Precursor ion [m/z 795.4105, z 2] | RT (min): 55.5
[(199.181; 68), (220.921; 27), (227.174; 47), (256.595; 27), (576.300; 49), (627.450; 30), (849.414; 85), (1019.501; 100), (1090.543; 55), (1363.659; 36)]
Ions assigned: y5 (576.300); y8 +ASD (849.414); y10 +GL (1019.501); y11 +A (1090.543); y14 +SAD (1363.659); b2 +LL (227.174); a2 (199.181)
Peptide call: LLSADAGLASDNSVTR
Reliability: 0.90
Mods: none; Chemical formula: C65H112N20O26; Precursor mass error: +0.5 ppm; Protein match: Immunoglobulin A1 protease (iga, Q59947); Organism: Streptococcus pneumoniae; Order not fixed by the main ion series: S3-D5, G7-L8, A9-D11, N12-R16

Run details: Organisms in this study: Streptococcus pneumoniae TIGR4 and Streptococcus pneumoniae D39. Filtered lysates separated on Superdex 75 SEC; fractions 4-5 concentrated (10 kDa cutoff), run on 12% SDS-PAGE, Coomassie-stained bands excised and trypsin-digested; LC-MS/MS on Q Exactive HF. Sample details: strain: D39; genotype: wild type; material: cell lysate; extract: size-exclusion fractions 4-5, >10 kDa, SDS-PAGE band. Cleaved with trypsin. The instrument was Q Exactive HF.